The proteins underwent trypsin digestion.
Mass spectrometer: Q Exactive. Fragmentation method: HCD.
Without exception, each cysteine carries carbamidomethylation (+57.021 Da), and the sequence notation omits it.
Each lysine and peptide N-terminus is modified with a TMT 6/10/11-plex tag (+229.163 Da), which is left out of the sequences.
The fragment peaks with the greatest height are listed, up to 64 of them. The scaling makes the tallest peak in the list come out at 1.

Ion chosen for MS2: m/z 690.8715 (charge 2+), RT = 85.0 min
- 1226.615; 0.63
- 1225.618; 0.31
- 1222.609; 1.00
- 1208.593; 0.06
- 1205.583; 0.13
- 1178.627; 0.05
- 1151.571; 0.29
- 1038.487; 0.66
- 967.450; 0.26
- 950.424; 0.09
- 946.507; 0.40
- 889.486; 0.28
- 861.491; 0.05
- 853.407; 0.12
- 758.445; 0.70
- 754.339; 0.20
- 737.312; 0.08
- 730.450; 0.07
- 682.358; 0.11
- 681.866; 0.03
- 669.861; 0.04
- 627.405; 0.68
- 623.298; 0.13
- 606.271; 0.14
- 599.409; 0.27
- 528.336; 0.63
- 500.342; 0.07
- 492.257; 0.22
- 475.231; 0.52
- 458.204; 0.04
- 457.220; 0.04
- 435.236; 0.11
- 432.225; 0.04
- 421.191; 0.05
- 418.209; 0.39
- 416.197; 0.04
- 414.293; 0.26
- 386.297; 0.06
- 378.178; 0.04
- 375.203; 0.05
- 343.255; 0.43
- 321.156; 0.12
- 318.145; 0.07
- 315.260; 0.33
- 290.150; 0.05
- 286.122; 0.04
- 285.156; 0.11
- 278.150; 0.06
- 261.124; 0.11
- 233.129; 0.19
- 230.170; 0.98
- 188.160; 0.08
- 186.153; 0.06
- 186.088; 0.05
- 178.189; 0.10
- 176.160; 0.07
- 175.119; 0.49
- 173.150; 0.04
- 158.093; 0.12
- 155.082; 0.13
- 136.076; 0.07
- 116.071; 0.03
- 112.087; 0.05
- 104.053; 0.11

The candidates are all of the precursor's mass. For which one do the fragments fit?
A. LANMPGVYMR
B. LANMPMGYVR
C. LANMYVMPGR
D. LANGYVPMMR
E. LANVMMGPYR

Best fit: E

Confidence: very strong
Fragment assignments:
immonium M 104.053
immonium R-NH3 112.087
immonium Y 136.076
int GP 155.082
y(1)-NH3 158.093
y(1) 175.119
int AN 186.088
tag ion 230.170
int PY-CO 233.129
int PY 261.124
int ANV 285.156
int MGP 286.122
a(1) 315.260
int GPY 318.145
y(2)-NH3 321.156
b(1) 343.255
a(2) 386.297
b(2) 414.293
int ANVM 416.197
y(3)-NH3 418.209
y(3) 435.236
y(4)-NH3 475.231
y(4) 492.257
a(3) 500.342
b(3) 528.336
a(4) 599.409
y(5)-NH3 606.271
y(5) 623.298
b(4) 627.405
p-H2O^2+ 681.866
p-NH3^2+ 682.358
a(5) 730.450
y(6)-NH3 737.312
y(6) 754.339
b(5) 758.445
y(7) 853.407
a(6) 861.491
b(6) 889.486
b(7) 946.507
y(8)-NH3 950.424
y(8) 967.450
y(9) 1038.487